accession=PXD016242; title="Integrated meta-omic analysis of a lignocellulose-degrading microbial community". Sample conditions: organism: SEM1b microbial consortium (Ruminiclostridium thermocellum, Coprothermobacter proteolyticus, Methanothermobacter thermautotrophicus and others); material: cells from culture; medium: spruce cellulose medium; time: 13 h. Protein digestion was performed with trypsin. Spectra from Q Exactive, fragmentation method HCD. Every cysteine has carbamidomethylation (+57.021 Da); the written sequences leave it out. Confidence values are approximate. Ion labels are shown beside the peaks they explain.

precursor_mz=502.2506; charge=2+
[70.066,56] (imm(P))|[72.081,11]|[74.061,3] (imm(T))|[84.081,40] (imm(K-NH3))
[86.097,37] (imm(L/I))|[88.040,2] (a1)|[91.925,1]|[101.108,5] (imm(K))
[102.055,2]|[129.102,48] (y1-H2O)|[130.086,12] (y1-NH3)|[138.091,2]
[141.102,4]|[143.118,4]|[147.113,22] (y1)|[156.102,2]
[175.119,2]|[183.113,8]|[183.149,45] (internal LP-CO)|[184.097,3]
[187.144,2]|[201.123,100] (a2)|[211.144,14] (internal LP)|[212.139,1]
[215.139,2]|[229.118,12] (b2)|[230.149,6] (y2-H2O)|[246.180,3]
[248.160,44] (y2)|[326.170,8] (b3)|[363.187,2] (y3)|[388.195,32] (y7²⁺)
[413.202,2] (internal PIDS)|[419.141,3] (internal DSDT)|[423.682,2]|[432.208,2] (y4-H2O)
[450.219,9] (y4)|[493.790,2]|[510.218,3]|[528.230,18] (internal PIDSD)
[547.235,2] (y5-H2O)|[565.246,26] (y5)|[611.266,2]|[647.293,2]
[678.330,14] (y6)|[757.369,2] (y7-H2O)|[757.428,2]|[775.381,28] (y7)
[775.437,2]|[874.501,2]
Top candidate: DLPIDSDTK
Reliability: 0.99
Mods: none
Elemental formula: C42H70N10O18
Calculated mass: 1002.4870 Da
Bonds covered: 7 of 8
Source protein: AAA domain-containing protein (Cthe_3191, A3DKA7)
Protein positions: 65-73
Measured neutral mass: 1002.487 Da
Order taken from the database: D1-L2